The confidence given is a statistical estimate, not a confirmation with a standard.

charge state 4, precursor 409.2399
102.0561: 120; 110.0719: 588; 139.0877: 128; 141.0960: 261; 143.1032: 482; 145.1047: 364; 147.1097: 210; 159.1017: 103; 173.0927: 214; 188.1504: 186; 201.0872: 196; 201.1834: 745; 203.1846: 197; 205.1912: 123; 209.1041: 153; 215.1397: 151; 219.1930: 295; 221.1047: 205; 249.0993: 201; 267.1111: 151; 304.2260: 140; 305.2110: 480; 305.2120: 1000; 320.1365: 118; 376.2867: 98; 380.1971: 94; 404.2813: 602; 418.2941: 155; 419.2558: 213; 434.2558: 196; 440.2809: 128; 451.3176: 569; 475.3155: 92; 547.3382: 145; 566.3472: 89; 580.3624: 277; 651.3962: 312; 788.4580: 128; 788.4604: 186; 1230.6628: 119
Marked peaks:
cleaved tag	305.21
b(1)	404.28
imm H	110.07
y(1)	451.32
y(3)	651.40
y(2)	580.36
y(4)	788.46
imm E	102.06
y(8)	1230.66
a(1)	376.29
b(2)	475.32
Candidates, best first:
1) [iTRAQ8plex]-VAEIEHAEK[iTRAQ8plex]	99%
Chemical formula: C58[13C]14H120N18[15N]2O22 | Calculated monoisotopic mass: 1632.9296 Da | Mass error: +0.5 ppm | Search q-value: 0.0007 | Observed mass: 1632.930 Da | Stretches of unproven order: E3-E5

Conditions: The sample under study is from Homo sapiens. Recorded for this sample: strain: Calu-3; material: cells. The digestion used trypsin. Analysis was carried out on TripleTOF 5600.